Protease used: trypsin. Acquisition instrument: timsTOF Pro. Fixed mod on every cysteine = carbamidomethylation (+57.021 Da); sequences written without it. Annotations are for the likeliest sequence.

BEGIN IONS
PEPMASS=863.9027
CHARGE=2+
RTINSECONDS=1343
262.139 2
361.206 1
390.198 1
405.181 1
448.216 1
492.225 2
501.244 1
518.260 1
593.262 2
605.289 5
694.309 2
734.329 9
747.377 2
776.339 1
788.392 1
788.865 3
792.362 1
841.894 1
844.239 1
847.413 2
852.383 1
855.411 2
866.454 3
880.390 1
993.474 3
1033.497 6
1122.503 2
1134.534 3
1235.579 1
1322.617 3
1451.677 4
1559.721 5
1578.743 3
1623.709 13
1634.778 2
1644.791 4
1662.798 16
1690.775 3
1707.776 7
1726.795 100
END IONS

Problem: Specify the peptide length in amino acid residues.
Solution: 14 residues in total.

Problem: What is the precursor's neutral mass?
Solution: Neutral mass = 2 × (m/z − 1.00728) = 1725.791 Da.

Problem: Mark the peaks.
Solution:
mz,ion
262.139,y2 +DK
390.198,y3 +Q
518.260,y4 +Q
605.289,y5 +S
734.329,y6 +E
847.413,y7 +L
1033.497,y8 +W
1134.534,y9 +T
1235.579,y10 +T
1322.617,y11 +S
1451.677,y12 +E
405.181,b3 +M(+15.99)KE
593.262,b5 +ST
694.309,b6 +T
880.390,b7 +W
993.474,b8 +L
1122.503,b9 +E
1726.795,precursor

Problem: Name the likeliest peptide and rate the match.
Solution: {"M(+15.99)KESTTWLESQQDK": "very high, 99%"}